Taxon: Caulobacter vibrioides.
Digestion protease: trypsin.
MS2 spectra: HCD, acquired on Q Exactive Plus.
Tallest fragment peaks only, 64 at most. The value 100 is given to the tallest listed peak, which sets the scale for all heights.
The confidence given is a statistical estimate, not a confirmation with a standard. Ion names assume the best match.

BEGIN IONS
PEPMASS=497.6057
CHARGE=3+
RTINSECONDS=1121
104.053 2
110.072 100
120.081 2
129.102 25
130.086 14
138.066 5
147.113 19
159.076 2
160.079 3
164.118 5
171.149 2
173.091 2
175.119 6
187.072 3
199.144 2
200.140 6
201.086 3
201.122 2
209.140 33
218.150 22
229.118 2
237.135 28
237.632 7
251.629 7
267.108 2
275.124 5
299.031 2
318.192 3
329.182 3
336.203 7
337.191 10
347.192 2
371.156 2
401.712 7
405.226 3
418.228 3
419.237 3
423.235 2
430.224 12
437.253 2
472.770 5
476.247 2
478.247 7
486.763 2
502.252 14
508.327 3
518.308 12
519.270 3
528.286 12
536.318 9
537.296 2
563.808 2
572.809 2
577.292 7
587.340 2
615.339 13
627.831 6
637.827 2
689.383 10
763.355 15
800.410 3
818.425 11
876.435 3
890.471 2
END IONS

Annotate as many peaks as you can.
{"y1 +K": 147.113, "y2 +A": 218.150, "y3 +E": 347.192, "y4 +A": 418.228, "y5 +T": 519.270, "y7 +GL": 689.383, "y8 +E": 818.425, "y9++ +H": 478.247, "y12++ +VSI": 627.831, "b2 +HV": 237.135, "b3 +V": 336.203, "b4 +S": 423.235, "b5 +I": 536.318, "b6++ +H": 337.191, "b7++ +E": 401.712, "b8++ +G": 430.224, "b9++ +L": 486.763, "b10++ +T": 537.296, "b11++ +A": 572.809, "y1-H2O": 129.102, "y1-NH3": 130.086, "y2-H2O": 200.140, "y2-NH3": 201.122, "y3-H2O": 329.182, "y5-NH3": 502.252, "y5-NH3++": 251.629, "y6-NH3": 615.339, "y8-H2O": 800.410, "b3-H2O": 318.192, "b4-H2O": 405.226, "b5-H2O": 518.308, "b10-H2O++": 528.286, "b11-H2O++": 563.808, "a2": 209.140, "a5": 508.327, "internal-EG-CO": 159.076, "internal-VV-CO": 171.149, "internal-TA": 173.091, "internal-EG": 187.072, "internal-VV": 199.144, "internal-AE": 201.086, "internal-HE": 267.108, "internal-VSIH": 437.253, "imm H": 110.072}

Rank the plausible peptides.
1. HVVSIHEGLTAEAK: 99%

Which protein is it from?
beta-glucosidase (CCNA_03149, A0A0H3CBJ4), residues 488 to 501.